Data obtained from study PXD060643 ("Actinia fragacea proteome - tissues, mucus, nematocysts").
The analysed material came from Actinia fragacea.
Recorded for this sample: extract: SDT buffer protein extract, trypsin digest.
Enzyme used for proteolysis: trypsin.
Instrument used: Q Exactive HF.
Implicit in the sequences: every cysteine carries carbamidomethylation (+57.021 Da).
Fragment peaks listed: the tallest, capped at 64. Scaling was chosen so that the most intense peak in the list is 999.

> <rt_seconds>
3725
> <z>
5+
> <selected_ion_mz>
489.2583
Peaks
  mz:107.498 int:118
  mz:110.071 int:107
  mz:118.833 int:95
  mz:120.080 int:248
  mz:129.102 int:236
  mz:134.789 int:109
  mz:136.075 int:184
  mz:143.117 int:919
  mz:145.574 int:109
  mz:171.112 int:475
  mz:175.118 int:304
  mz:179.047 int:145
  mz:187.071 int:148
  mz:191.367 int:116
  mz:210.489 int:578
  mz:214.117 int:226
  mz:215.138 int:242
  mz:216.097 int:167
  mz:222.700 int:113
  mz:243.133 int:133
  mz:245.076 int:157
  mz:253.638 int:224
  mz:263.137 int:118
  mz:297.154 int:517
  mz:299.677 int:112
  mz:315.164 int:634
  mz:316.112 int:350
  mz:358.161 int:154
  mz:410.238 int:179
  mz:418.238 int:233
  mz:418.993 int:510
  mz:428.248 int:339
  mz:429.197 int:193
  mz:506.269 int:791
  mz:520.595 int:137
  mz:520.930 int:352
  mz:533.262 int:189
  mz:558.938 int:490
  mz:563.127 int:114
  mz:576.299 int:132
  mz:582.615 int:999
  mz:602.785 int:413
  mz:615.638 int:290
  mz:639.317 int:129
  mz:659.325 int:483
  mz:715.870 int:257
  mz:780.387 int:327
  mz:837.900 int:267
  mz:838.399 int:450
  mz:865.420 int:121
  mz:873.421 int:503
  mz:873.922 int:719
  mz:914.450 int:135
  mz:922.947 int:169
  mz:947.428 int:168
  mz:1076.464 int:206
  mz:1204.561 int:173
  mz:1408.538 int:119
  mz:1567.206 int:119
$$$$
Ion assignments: y1 at 175.118, y2++ at 145.574, y3 at 418.238, y4 at 533.262, y7 at 947.428, y8 at 1076.464, y9 at 1204.561, y9++ at 602.785, y10++ at 659.325, y11++ at 715.870, y12++ at 780.387, y12+++ at 520.595, y13++ at 837.900, y13+++ at 558.938, y14++ at 873.421, y14+++ at 582.615, y15++ at 922.947, y15+++ at 615.638, y16+++ at 639.317, b2 at 214.117, b3 at 315.164, b4 at 428.248, y15-NH3++ at 914.450, b3-H2O at 297.154, b4-H2O at 410.238, internal-VA-CO at 143.117, internal-VA at 171.112, internal-AD at 187.071, internal-TL at 215.138, internal-NT at 216.097, internal-EL at 243.133, internal-DE at 245.076, internal-ADE at 316.112, internal-DEL at 358.161, internal-ADEL at 429.197, immonium H at 110.071, immonium Y at 136.075, y13++ 13C at 838.399, y14++ 13C at 873.922
Candidate peptides: {"VNTLVAVADELIKENYHDKDR": "99%"}
Chemical formula: C106H172N30O36
Mass error: +0.0 ppm
Intensity explained: 73%
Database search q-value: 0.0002
Measured neutral mass: 2441.255 Da
Stretches of unproven order: V1-N2, N15-H17